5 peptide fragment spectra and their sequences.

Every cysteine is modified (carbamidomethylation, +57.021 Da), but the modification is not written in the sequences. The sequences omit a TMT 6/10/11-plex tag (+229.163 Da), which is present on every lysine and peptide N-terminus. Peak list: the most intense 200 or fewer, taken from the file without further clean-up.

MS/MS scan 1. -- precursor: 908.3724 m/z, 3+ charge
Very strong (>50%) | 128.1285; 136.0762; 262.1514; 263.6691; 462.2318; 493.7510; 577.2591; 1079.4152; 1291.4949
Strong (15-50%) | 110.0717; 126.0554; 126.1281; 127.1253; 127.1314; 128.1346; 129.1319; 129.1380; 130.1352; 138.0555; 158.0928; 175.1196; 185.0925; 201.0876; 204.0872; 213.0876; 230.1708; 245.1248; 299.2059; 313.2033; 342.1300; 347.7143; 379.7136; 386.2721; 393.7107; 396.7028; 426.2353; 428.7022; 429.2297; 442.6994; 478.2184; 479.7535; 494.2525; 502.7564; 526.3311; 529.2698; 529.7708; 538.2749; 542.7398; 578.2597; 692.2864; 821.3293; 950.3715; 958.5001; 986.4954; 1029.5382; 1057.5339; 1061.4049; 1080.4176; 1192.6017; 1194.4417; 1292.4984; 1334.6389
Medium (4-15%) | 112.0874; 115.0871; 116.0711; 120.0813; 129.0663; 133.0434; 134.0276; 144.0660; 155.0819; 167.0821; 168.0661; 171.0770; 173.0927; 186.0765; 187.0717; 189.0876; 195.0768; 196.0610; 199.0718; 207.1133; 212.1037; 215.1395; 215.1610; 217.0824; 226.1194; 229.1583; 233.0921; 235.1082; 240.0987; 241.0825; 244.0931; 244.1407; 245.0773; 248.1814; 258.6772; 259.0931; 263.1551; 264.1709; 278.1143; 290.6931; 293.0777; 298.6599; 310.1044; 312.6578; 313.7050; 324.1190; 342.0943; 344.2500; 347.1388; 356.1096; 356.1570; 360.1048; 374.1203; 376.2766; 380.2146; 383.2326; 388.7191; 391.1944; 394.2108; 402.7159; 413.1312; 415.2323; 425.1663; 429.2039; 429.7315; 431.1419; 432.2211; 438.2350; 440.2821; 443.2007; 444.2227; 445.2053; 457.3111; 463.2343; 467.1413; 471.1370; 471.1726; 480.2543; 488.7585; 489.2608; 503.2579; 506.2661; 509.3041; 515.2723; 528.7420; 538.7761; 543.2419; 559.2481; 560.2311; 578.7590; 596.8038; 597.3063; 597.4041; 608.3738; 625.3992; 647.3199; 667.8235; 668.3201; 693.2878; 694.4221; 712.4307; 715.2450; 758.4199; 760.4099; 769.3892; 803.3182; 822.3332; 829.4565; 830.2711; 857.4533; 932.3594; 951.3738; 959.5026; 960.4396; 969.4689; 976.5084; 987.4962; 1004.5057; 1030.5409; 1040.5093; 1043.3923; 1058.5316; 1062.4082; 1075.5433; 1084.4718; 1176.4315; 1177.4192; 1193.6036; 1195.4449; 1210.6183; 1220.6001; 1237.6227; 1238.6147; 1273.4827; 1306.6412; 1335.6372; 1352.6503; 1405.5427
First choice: RAS(ph)VCAEAYN(deam)PDEEEDDAESR (0.95); R(cit)AS(ph)VCAEAYNPDEEEDDAESR (0.05)
The doubt is over which residue is modified.
Error: +1.8 ppm; Source protein: cAMP-dependent protein kinase type II-beta regulatory subunit (Prkar2b, P31324); Protein positions: 110-130; Species: Mus musculus
Peak identities, assuming the first: 112.0874: imm. R-17, 126.1281: reporter, 127.1253: reporter, 127.1314: reporter, 128.1285: reporter, 128.1346: reporter, 129.1319: reporter, 129.1380: reporter, 130.1352: reporter, 133.0434: imm. C(cam), 136.0762: imm. Y, 158.0928: y1-17, 173.0927: internal AE-28, 175.1196: y1, 185.0925: internal N(deam)P-28, 187.0717: internal DA, 189.0876: internal ES-28, 199.0718: internal ES-18, 201.0876: internal AE, 207.1133: internal AY-28, 213.0876: internal N(deam)P, 217.0824: internal ES, 229.1583: b2(2+), 230.1708: intact tag, 235.1082: internal AY, 241.0825: internal EE-18, 244.1407: y2-18, 245.0773: internal DE, 245.1248: y2-17, 259.0931: internal EE, 262.1514: y2, 263.1551: y2 13C, 263.6691: b3-98(2+), 264.1709: b3-98(2+) 13C, 312.6578: b3(2+), 313.2033: b4-98(2+), 313.7050: b4-98(2+) 13C, 324.1190: internal PDE-18, 342.0943: internal EDD-18, 342.1300: internal PDE, 356.1096: internal DEE-18, 360.1048: internal EDD, 374.1203: internal DEE, 386.2721: b1, 391.1944: y3, 431.1419: internal EDDA, 440.2821: b2-17, 444.2227: y4-18, 445.2053: y4-17, 457.3111: b2, 462.2318: y4, 463.2343: y4 13C, 471.1726: internal PDEE, 526.3311: b3-98, 559.2481: y5-18, 560.2311: y5-17, 577.2591: y5, 578.2597: y5 13C, 625.3992: b4-98, 667.8235: b10-98(2+), 668.3201: b10-98(2+) 13C, 692.2864: y6, 693.2878: y6 13C, 715.2450: internal PDEEED, 803.3182: y7-18, 821.3293: y7, 822.3332: y7 13C, 932.3594: y8-18, 950.3715: y8, 951.3738: y8 13C, 1061.4049: y9-18, 1062.4082: y9-18 13C, 1079.4152: y9, 1080.4176: y9 13C, 1176.4315: y10-18, 1177.4192: y10-17, 1194.4417: y10, 1195.4449: y10 13C, 1273.4827: y11-18, 1291.4949: y11, 1292.4984: y11 13C, 1334.6389: b10-98, 1335.6372: b10-98 13C

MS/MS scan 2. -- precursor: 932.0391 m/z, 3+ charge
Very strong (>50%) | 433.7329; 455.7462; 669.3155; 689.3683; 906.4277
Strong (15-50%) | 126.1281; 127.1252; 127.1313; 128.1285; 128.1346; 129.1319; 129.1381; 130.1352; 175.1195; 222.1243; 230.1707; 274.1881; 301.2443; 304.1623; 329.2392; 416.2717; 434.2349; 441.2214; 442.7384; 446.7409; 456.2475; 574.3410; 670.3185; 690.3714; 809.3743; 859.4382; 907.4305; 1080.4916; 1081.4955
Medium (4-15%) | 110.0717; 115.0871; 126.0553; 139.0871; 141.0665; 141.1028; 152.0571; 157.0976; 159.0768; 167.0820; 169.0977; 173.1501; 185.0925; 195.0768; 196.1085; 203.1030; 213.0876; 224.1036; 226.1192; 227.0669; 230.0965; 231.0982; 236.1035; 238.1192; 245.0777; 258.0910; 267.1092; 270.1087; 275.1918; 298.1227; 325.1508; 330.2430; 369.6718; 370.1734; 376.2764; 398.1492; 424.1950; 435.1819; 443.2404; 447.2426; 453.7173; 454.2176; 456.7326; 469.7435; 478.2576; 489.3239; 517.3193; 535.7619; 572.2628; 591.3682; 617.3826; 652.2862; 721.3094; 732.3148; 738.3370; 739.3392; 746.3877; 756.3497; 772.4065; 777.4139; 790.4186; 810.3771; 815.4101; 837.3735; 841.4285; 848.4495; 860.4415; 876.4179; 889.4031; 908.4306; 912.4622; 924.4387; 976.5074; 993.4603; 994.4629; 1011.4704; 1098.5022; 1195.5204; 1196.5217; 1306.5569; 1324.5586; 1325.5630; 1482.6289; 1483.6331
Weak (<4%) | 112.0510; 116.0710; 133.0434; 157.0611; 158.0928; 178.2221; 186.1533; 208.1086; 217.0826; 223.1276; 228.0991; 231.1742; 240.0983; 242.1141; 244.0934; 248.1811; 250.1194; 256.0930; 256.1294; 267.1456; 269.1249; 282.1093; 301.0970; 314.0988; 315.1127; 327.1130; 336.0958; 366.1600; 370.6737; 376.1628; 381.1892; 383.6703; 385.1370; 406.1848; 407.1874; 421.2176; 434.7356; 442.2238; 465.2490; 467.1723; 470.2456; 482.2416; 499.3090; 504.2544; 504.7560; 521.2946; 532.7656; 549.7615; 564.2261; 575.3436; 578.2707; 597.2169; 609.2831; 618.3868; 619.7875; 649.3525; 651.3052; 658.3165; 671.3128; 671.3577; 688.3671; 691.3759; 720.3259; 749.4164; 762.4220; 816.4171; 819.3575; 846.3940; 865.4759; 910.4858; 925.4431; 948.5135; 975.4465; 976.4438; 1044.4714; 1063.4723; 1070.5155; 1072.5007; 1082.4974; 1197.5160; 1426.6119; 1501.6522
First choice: VSTGDTS(ph)PCGTEDSSPAS(ph)PMHER (0.98)
Error: +3.3 ppm; Source protein: Uncharacterized protein KIAA0930 homolog (Q3UE31); Protein positions: 262-284; Species: Mus musculus
Peak identities: 110.0717: imm. H, 126.1281: reporter, 127.1252: reporter, 127.1313: reporter, 128.1285: reporter, 128.1346: reporter, 129.1319: reporter, 129.1381: reporter, 130.1352: reporter, 133.0434: imm. C(cam), 141.0665: internal TG-18, 141.1028: internal PA-28, 157.0976: internal SP-28, 158.0928: y1-17, 159.0768: internal TG, 167.0820: internal SP-18, 169.0977: internal PA, 175.1195: y1, 185.0925: internal SP, 203.1030: internal TE-28, 213.0876: internal TE-18, 217.0826: internal DT, 227.0669: internal ED-18, 230.0965: internal PC-28, 230.1707: intact tag, 231.0982: internal TE, 231.1742: intact tag 13C, 238.1192: internal SPA-18, 245.0777: internal ED, 256.1294: internal SPA, 258.0910: internal PC, 267.1092: internal HE, 301.2443: a1, 304.1623: y2, 315.1127: internal PCG, 329.2392: b1, 330.2430: b1 13C, 336.0958: internal PAS(ph), 366.1600: internal PMH, 369.6718: y6-98(2+), 370.1734: y6-98(2+) 13C, 370.6737: y6-98(2+) 13C2, 398.1492: internal MHE, 416.2717: b2, 424.1950: y3-17, 441.2214: y3, 442.2238: y3 13C, 453.7173: y8-98(2+), 454.2176: y8-98(2+) 13C, 489.3239: a3, 499.3090: b3-18, 517.3193: b3, 572.2628: y4, 574.3410: b4, 575.3436: b4 13C, 651.3052: y5-18, 652.2862: y5-17, 669.3155: y5, 670.3185: y5 13C, 671.3128: y5 13C2, 671.3577: b5-18, 689.3683: b5, 690.3714: b5 13C, 691.3759: b5 13C2, 738.3370: y6-98, 739.3392: y6-98 13C, 762.4220: a6, 772.4065: b6-18, 790.4186: b6, 809.3743: y7-98, 810.3771: y7-98 13C, 859.4382: b7-98, 860.4415: b7-98 13C, 906.4277: y8-98, 907.4305: y8-98 13C, 908.4306: y8-98 13C2, 993.4603: y9-98, 994.4629: y9-98 13C, 1080.4916: y10-98, 1081.4955: y10-98 13C, 1082.4974: y10-98 13C2, 1195.5204: y11-98, 1196.5217: y11-98 13C, 1197.5160: y11-98 13C2, 1324.5586: y12-98, 1325.5630: y12-98 13C, 1482.6289: y14-98, 1483.6331: y14-98 13C

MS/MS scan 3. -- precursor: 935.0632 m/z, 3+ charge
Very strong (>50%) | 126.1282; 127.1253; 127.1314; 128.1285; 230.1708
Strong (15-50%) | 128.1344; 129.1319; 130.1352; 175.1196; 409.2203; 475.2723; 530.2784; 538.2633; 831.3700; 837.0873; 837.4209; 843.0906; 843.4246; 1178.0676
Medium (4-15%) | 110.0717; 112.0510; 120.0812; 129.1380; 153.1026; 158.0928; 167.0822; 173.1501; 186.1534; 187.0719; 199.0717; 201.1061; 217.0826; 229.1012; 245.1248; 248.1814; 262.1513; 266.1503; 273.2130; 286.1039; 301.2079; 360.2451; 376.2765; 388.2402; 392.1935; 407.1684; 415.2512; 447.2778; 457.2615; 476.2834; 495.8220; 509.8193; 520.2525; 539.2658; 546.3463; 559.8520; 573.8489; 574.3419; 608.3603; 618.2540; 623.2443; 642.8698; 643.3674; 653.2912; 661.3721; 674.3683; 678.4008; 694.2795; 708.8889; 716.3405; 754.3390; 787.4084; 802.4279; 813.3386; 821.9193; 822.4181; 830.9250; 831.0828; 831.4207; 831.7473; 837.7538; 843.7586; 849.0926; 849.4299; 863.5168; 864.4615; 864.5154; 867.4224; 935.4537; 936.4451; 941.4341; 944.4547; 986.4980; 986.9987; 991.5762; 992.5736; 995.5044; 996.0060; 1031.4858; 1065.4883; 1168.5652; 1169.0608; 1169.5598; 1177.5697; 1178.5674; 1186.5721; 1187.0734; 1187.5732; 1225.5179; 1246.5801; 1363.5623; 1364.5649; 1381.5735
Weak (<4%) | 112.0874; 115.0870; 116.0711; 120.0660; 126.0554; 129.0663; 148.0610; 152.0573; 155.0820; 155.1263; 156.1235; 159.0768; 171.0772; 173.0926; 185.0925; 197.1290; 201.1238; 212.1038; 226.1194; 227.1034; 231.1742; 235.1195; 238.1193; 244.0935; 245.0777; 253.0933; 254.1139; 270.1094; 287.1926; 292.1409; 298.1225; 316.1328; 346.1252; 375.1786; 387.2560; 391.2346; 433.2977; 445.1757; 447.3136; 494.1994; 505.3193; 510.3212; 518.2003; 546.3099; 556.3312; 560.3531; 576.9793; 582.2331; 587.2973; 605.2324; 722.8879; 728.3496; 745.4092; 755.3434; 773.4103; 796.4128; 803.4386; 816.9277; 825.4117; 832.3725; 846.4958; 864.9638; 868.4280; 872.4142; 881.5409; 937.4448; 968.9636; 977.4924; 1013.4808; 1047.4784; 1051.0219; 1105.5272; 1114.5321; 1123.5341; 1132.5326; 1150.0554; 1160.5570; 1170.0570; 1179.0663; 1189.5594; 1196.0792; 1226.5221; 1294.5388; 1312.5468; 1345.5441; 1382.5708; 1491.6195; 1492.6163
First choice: ASSVSKQS(ph)S(ph)CES(ph)ITDEFSR (0.99)
Error: +1.8 ppm; Source protein: A-kinase anchor protein SPHKAP (Sphkap, Q6NSW3); Protein positions: 1098-1116; Species: Mus musculus
Peak identities: 112.0874: imm. R-17, 120.0812: imm. F, 126.1282: reporter, 127.1253: reporter, 127.1314: reporter, 128.1285: reporter, 128.1344: reporter, 129.1319: reporter, 129.1380: reporter, 130.1352: reporter, 158.0928: y1-17, 175.1196: y1, 230.1708: intact tag, 231.1742: intact tag 13C, 245.1248: y2-17, 262.1513: y2, 273.2130: a1, 301.2079: b1, 346.1252: internal TDE, 360.2451: a2, 388.2402: b2, 392.1935: y3-17, 409.2203: y3, 447.2778: a3, 457.2615: b3-18, 475.2723: b3, 476.2834: b3 13C, 509.8193: b6(2+), 510.3212: b6(2+) 13C, 520.2525: y4-18, 538.2633: y4, 539.2658: y4 13C, 546.3463: a4, 556.3312: b4-18, 573.8489: b7(2+), 574.3419: b4, 582.2331: y9(2+), 608.3603: b8-98(2+), 653.2912: y5, 661.3721: b5, 754.3390: y6, 755.3434: y6 13C, 867.4224: y7, 868.4280: y7 13C, 1065.4883: y9-98, 1225.5179: y10-98, 1226.5221: y10-98 13C

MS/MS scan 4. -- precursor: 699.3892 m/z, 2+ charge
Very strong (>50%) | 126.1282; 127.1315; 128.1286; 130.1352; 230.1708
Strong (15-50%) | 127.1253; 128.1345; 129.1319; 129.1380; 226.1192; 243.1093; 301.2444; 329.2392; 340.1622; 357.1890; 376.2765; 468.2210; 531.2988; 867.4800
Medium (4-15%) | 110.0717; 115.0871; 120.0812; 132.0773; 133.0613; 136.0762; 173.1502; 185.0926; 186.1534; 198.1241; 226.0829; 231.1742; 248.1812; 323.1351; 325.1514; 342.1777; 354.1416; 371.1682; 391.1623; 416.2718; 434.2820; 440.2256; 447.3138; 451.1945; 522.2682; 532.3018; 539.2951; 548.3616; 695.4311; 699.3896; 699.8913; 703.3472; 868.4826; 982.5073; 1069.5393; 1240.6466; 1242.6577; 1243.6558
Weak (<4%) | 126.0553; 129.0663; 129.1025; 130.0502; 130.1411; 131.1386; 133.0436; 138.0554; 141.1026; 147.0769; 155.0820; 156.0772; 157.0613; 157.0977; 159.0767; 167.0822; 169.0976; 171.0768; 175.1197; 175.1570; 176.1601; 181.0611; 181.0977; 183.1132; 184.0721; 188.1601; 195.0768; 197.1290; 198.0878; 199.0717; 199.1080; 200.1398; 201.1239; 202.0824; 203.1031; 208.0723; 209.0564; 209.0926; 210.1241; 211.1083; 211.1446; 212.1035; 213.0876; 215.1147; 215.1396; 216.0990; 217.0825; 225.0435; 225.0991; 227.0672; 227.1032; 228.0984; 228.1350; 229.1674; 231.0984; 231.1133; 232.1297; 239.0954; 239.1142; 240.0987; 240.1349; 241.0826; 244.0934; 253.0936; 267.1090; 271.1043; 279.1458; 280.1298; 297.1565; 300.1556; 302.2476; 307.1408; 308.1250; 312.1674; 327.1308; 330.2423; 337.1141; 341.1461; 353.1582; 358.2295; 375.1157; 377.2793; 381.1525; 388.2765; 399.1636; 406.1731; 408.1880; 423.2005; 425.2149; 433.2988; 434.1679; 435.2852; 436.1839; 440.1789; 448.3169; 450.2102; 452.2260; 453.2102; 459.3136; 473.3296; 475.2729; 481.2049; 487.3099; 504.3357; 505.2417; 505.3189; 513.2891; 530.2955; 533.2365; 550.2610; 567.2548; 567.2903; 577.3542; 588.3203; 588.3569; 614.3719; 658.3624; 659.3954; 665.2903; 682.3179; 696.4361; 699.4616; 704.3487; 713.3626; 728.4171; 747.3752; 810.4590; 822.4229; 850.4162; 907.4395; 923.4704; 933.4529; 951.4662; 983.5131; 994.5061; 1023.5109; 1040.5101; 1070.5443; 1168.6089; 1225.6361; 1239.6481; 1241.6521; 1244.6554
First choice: VSN(deam)GN(deam)FTAK (0.99)
Error: +2.5 ppm; Source protein: Sodium/glucose cotransporter 1 (Slc5a1, Q8C3K6); Protein positions: 244-252; Species: Mus musculus
Peak identities: 120.0812: imm. F, 126.1282: reporter, 127.1253: reporter, 127.1315: reporter, 128.1286: reporter, 128.1345: reporter, 129.1319: reporter, 129.1380: reporter, 130.1352: reporter, 130.1411: reporter, 131.1386: reporter, 230.1708: intact tag, 231.1742: intact tag 13C, 301.2444: a1, 302.2476: a1 13C, 329.2392: b1, 330.2423: b1 13C, 375.1157: internal SN(deam)GN(deam), 376.2765: y1, 377.2793: y1 13C, 388.2765: a2, 416.2718: b2, 447.3138: y2, 448.3169: y2 13C, 513.2891: b3-18, 531.2988: b3, 532.3018: b3 13C, 548.3616: y3, 588.3203: b4, 695.4311: y4, 696.4361: y4 13C, 699.3896: precursor(2+), 699.8913: precursor(2+) 13C, 703.3472: b5, 704.3487: b5 13C, 810.4590: y5, 822.4229: a6, 850.4162: b6, 867.4800: y6, 868.4826: y6 13C, 923.4704: a7, 933.4529: b7-18, 951.4662: b7, 982.5073: y7, 983.5131: y7 13C, 1069.5393: y8, 1070.5443: y8 13C

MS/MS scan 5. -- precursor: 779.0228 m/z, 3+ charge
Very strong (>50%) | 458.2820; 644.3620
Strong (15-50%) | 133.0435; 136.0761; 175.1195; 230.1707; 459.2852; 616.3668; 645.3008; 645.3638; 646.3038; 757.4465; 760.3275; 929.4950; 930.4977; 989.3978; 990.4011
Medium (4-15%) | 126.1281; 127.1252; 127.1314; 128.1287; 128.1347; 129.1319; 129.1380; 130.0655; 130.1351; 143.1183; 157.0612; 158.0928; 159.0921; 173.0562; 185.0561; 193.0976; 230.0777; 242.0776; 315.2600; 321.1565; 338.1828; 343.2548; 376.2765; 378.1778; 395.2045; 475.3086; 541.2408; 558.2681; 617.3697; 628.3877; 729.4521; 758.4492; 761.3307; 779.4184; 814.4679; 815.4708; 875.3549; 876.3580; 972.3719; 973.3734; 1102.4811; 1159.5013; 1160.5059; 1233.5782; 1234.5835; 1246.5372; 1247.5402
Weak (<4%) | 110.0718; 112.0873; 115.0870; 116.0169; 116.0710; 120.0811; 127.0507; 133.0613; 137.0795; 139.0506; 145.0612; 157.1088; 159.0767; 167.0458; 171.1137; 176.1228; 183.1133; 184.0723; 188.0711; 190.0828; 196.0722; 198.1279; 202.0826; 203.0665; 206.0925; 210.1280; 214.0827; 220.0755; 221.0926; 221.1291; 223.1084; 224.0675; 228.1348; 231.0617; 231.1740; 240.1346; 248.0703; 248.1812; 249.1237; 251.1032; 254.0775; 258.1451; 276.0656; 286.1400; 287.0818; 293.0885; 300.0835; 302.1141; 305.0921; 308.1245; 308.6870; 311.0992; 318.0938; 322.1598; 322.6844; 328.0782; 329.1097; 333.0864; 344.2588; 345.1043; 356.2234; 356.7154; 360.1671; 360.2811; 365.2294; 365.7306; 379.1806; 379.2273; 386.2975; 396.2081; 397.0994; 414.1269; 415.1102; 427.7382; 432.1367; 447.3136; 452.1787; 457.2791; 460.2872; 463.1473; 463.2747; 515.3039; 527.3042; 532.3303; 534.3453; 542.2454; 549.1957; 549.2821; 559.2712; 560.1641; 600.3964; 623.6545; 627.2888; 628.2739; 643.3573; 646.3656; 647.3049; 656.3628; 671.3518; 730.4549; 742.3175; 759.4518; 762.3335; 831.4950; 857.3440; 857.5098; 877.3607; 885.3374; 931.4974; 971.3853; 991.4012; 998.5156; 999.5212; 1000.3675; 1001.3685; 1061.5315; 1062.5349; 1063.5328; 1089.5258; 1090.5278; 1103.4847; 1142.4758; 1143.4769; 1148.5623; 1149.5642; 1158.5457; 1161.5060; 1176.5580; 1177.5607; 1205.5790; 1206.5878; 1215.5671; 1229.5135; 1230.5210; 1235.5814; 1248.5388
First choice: LDWLGN(deam)CSGLNDDSYGYR (0.99)
Error: +1.7 ppm; Source protein: Sodium/potassium-transporting ATPase subunit beta-1 (Atp1b1, P14094); Protein positions: 153-170; Species: Mus musculus
Peak identities: 112.0873: imm. R-17, 126.1281: reporter, 127.0507: internal SG-18, 127.1252: reporter, 127.1314: reporter, 128.1287: reporter, 128.1347: reporter, 129.1319: reporter, 129.1380: reporter, 130.1351: reporter, 133.0435: imm. C(cam), 136.0761: imm. Y, 137.0795: imm. Y 13C, 143.1183: internal LG-28, 145.0612: internal SG, 157.1088: y1-18, 158.0928: y1-17, 159.0921: imm. W, 171.1137: internal LG, 173.0562: internal GN(deam), 175.1195: y1, 176.1228: y1 13C, 185.0561: internal DS-18, 193.0976: internal YG-28, 202.0826: internal ND-28, 203.0665: internal DS, 220.0755: internal CS-28, 221.0926: internal YG, 223.1084: internal SY-28, 228.1348: internal LN, 230.0777: internal ND, 230.1707: intact tag, 231.0617: internal DD, 231.1740: intact tag 13C, 240.1346: internal SGL-18, 248.0703: internal CS, 251.1032: internal SY, 258.1451: internal SGL, 276.0656: internal N(deam)C, 286.1400: internal LGN(deam), 287.0818: internal CSG-18, 300.0835: internal DDS-18, 302.1141: internal DW, 305.0921: internal CSG, 308.1245: internal SYG, 315.2600: a1, 318.0938: internal DDS, 321.1565: y2-17, 322.1598: y2-17 13C, 333.0864: internal GN(deam)C, 338.1828: y2, 343.2548: b1, 344.2588: b1 13C, 345.1043: internal NDD, 378.1778: y3-17, 379.1806: y3-17 13C, 395.2045: y3, 396.2081: y3 13C, 432.1367: internal NDDS, 458.2820: b2, 459.2852: b2 13C, 460.2872: b2 13C2, 541.2408: y4-17, 542.2454: y4-17 13C, 558.2681: y4, 559.2712: y4 13C, 616.3668: a3, 617.3697: a3 13C, 627.2888: y5-18, 628.2739: y5-17, 644.3620: b3, 645.3008: y5, 645.3638: b3 13C, 646.3038: y5 13C, 646.3656: b3 13C2, 647.3049: y5 13C2, 729.4521: a4, 730.4549: a4 13C, 742.3175: y6-18, 757.4465: b4, 758.4492: b4 13C, 759.4518: b4 13C2, 760.3275: y6, 761.3307: y6 13C, 762.3335: y6 13C2, 814.4679: b5, 815.4708: b5 13C, 857.3440: y7-18, 875.3549: y7, 876.3580: y7 13C, 877.3607: y7 13C2, 929.4950: b6, 930.4977: b6 13C, 931.4974: b6 13C2, 971.3853: y8-18, 972.3719: y8-17, 973.3734: y8-17 13C, 989.3978: y8, 990.4011: y8 13C, 991.4012: y8 13C2, 1061.5315: a7, 1062.5349: a7 13C, 1063.5328: a7 13C2, 1089.5258: b7, 1090.5278: b7 13C, 1102.4811: y9, 1103.4847: y9 13C, 1142.4758: y10-17, 1143.4769: y10-17 13C, 1148.5623: a8, 1149.5642: a8 13C, 1158.5457: b8-18, 1159.5013: y10, 1160.5059: y10 13C, 1161.5060: y10 13C2, 1176.5580: b8, 1177.5607: b8 13C, 1205.5790: a9, 1206.5878: a9 13C, 1215.5671: b9-18, 1229.5135: y11-17, 1230.5210: y11-17 13C, 1233.5782: b9, 1234.5835: b9 13C, 1235.5814: b9 13C2, 1246.5372: y11, 1247.5402: y11 13C, 1248.5388: y11 13C2

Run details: In terms of species, the sample is from Mus musculus.